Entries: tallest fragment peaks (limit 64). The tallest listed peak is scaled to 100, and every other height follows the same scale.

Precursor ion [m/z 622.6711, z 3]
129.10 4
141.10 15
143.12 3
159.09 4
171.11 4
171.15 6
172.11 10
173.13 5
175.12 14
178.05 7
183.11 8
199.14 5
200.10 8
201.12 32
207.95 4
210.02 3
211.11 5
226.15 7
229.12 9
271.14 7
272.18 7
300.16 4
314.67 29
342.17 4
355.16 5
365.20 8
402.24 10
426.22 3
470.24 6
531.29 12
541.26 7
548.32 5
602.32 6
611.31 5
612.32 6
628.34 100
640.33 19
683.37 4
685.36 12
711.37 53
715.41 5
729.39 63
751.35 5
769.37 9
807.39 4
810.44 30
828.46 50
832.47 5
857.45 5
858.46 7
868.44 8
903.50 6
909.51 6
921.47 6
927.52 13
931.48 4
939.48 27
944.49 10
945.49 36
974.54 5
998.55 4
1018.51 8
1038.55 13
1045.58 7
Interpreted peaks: 175.12 (y1) | 402.24 (y3) | 531.29 (y4) | 628.34 (y5) | 314.67 (y5(2+)) | 729.39 (y6) | 365.20 (y6(2+)) | 828.46 (y7) | 927.52 (y8) | 229.12 (b2) | 769.37 (b7) | 868.44 (b8) | 939.48 (b9) | 470.24 (b9(2+)) | 1038.55 (b10) | 611.31 (y5-NH3) | 909.51 (y8-H2O) | 211.11 (b2-H2O) | 751.35 (b7-H2O) | 921.47 (b9-H2O) | 201.12 (a2) | 143.12 (internal VA-CO) | 171.11 (internal VA) | 171.15 (internal VV-CO) | 199.14 (internal VV) | 226.15 (internal PK) | 355.16 (internal PEQ) | 541.26 (internal PKAED) | 640.33 (internal PKAEDV)
Interpretation: EVPKAEDVAVVTPEQVR (prob. 98%)
PTMs: none
Formula: C81H136N22O28
Calculated mass: 1864.9894 Da
Bonds covered: 10 of 16
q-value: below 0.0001
Source protein: Peptidase M16 (RAM_05845, A0A9R0NSA7)
Residues: 187-203
Species: Amycolatopsis mediterranei
Observed mass: 1864.991 Da
Stretches of unproven order: E1-V2, P3-D7, Q15-V16

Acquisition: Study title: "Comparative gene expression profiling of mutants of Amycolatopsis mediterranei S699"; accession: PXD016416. Source species: Amycolatopsis mediterranei S699. The sample: material: cells. Proteins were subjected to digestion with trypsin. Instrument = Q Exactive.